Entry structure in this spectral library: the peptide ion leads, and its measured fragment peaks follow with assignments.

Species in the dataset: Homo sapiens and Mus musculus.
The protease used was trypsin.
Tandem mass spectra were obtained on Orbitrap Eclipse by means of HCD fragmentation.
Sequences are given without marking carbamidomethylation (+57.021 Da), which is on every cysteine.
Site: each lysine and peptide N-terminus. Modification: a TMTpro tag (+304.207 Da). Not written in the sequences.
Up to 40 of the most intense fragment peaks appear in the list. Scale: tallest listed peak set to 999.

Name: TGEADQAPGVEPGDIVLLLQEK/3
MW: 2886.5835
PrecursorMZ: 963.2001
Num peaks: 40
155.082 160 int. PG
181.472 171
181.478 999
199.180 36
213.160 37 int. IV
226.155 83
230.170 51
233.180 47
254.150 65 int. PGV
270.109 290 int. PGD
305.215 81 tag ion
355.199 144
381.141 79
383.193 275 int. PGVE
389.700 36
406.263 50 b1
451.321 224 y1
482.262 69 int. PGDIV
489.248 42
580.364 117 y2
592.328 106 b3
595.346 62 int. PGDIVL
652.292 46
663.364 68 b4
691.393 55 y3-NH3
708.424 119 y3
778.391 235 b5
821.508 103 y4
878.454 84 a6
906.449 218 b6
934.589 51 y5
949.488 45 a7
977.487 455 b7
1022.512 40
1047.675 45 y6
1131.561 50 b9
1146.747 37 y7
1230.631 96 b10
1359.674 82 b11
1764.908 38
Confidence: 99%

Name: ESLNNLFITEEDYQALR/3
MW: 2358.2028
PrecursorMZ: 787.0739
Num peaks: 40
120.081 353 imm(F)
136.076 162 imm(Y)
175.119 263 y1
181.472 70
181.479 185
229.093 96 int. NN
231.097 77 int. TE
233.165 95
292.129 65 int. YQ
305.215 68 tag ion
359.240 94 y3
374.220 64
423.220 117
431.733 270
434.257 274 b1
451.320 75
487.299 72 y4
488.275 117
489.336 94
503.279 145 b2-H2O
521.289 445 b2
606.379 70 a3
616.363 81 b3-H2O
620.321 83
634.373 383 b3
650.362 497 y5
748.416 640 b4
765.388 174 y6
834.464 102 a5
845.432 92 b5-NH3
862.458 999 b5
894.431 234 y7
975.542 245 b6
1023.473 194 y8
1033.548 75
1034.550 98
1122.611 76 b7
1124.521 529 y9
1237.605 297 y10
1384.672 191 y11
Confidence: 99%

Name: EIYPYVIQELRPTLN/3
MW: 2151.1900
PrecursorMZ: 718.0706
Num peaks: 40
120.081 44
136.075 238 imm(Y)
181.097 50 int. PT-H2O
181.475 547
181.482 75
199.108 54 int. PT
230.170 44
233.128 181 int. YP-CO
242.150 57 int. IQ
246.145 51 y2
253.166 63
258.108 42 int. QE
261.123 119 int. YP
305.214 70 tag ion
360.191 48 int. PYV
371.192 53 int. IQE
406.262 49 a1
418.298 46
434.257 358 b1
444.245 113 y4
451.320 74
451.776 55
519.346 64 a2
547.341 600 b2
600.346 100 y5
682.409 127 a3
696.403 69 y6-NH3
710.403 999 b3
713.429 184 y6
789.479 42
807.452 42 b4
825.446 58 y7-NH3
842.471 148 y7
942.524 93 a5
953.505 131 y8-NH3
970.523 438 b5
1066.587 55 y9-NH3
1069.585 87 b6
1083.612 166 y9
1182.680 62 b7
Confidence: 99%

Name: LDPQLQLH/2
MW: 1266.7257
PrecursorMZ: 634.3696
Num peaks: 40
136.076 24
156.077 648 y1
175.119 27
181.476 208
224.139 26
226.119 189 int. PQ
230.170 56
232.177 25
233.180 46
242.150 48 int. QL
251.150 63 y2-H2O
269.161 137 y2
289.162 30
305.214 98 tag ion
324.206 67
339.203 56 int. PQL
341.145 25 int. DPQ
356.229 22
379.722 24
380.193 59 y3-NH3
390.304 74 a1
397.220 29 y3
418.299 173 b1
451.320 74
467.261 83 int. PQLQ
510.303 31 y4
532.323 26
533.325 999 b2
580.346 25 int. PQLQL
630.378 59 b3
647.405 47
677.342 35
730.441 98 a4
735.414 69 y6
758.436 511 b4
843.524 61 a5
871.519 153 b5
888.547 34
999.577 92 b6
1106.629 26
Confidence: 99%

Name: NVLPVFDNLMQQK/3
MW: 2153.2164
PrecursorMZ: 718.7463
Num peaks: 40
120.080 183 imm(F)
169.133 123 int. PV-CO
181.472 70
181.479 202
197.128 107 int. PV
230.170 63
233.180 44
263.102 57 int. FD
305.214 96 tag ion
316.208 125
345.216 47
364.734 61
377.145 72 int. FDN
388.288 50
419.257 222 b1
451.320 370 y1
459.223 185 int. PVFD
490.330 100 a2
518.325 557 b2
562.351 106 y2-NH3
566.325 62
573.266 64 int. PVFDN
579.378 202 y2
603.414 77 a3
630.407 70
631.409 999 b3
635.398 50
658.880 65
665.393 91
689.424 46 y3-H2O
690.410 121 y3-NH3
707.436 128 y3
732.456 93
799.535 47 a5
827.530 324 b5
838.476 105 y4
845.539 56
1088.656 62
1089.630 61 b7
1203.668 74 b8
Confidence: 99%